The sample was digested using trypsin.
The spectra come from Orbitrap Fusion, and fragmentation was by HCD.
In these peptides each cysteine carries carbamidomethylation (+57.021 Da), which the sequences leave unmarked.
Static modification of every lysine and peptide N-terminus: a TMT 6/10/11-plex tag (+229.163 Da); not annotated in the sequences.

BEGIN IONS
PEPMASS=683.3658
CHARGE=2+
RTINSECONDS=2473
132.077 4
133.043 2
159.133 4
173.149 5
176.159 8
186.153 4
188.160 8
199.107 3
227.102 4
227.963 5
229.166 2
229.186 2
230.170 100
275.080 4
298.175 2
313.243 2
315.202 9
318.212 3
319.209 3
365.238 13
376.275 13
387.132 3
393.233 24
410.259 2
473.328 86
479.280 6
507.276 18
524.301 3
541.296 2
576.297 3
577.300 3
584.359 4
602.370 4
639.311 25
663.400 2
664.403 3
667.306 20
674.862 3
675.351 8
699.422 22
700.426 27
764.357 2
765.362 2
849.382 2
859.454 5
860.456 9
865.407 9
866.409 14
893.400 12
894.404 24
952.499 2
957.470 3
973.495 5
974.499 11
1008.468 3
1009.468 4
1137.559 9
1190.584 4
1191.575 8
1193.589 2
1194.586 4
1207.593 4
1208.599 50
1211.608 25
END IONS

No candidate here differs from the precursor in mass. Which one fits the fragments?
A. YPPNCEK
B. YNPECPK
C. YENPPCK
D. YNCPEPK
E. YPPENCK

D (YNCPEPK). Compare the matched b and y ions: 3 for A, 7 for B, 3 for C, 11 for D and 3 for E.

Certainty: firm
Fragment matches: 133.043 immonium C(cam), 230.170 cleaved tag, 365.238 a1, 376.275 y1, 387.132 internal CPE, 393.233 b1, 473.328 y2, 479.280 a2, 507.276 b2, 584.359 y3-H2O, 602.370 y3, 639.311 a3, 667.306 b3, 699.422 y4, 764.357 b4, 859.454 y5, 865.407 a5, 893.400 b5, 973.495 y6